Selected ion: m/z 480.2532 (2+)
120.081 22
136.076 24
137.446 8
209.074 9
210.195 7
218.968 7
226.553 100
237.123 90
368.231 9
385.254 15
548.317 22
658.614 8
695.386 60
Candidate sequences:
1) TYFYPIR	0.99
Monoisotopic mass: 958.4913 Da | Precursor error: +0.6 ppm | Explained intensity: 64% | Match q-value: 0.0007 | Observed mass: 958.492 Da | Residues the ladder does not order: T1-Y2, P5-R7
Interpreted peaks:
mz,ion
120.081,immonium F
136.076,immonium Y
237.123,a2
368.231,y3-NH3
385.254,y3
548.317,y4
695.386,y5

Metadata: The sample was taken from Fervidobacterium changbaicum. The sample: strain: CBS-1; genome: CP026721. The protease used was trypsin. Which instrument? Orbitrap Exploris 480.